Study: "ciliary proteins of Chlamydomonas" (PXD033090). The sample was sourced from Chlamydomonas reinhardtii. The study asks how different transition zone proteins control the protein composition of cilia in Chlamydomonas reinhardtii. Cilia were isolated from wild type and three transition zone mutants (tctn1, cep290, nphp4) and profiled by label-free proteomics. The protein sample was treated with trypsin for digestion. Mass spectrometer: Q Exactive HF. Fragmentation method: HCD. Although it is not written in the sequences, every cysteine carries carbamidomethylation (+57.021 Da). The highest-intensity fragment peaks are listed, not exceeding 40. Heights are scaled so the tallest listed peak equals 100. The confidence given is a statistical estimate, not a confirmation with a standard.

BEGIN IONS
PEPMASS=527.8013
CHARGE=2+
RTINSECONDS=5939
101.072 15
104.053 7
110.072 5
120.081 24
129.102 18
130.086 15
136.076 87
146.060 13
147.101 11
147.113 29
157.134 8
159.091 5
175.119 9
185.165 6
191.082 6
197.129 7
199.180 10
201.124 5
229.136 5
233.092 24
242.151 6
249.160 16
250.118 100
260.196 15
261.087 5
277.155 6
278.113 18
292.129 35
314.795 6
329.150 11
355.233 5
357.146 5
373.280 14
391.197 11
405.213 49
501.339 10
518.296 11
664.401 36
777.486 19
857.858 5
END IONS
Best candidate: NYIYQLIK, 0.99
Molecular formula: C51H79N11O13; Calculated mass: 1053.5859 Da; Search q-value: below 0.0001; Measured neutral mass: 1053.588 Da; Stretches of unproven order: N1-Y2
Peak assignments: 250.118: a(2) | 136.076: imm. Y | 405.213: int IYQ | 664.401: y(5) | 292.129: int YQ | 147.113: y(1) | 777.486: y(6) | 129.102: y(1)-H2O | 278.113: b(2) | 249.160: int YI-CO | 130.086: y(1)-NH3 | 101.072: imm. Q | 260.196: y(2) | 373.280: y(3) | 391.197: b(3) | 518.296: int IYQL | 501.339: y(4) | 277.155: int YI | 242.151: int QL | 261.087: b(2)-NH3 | 355.233: int QLI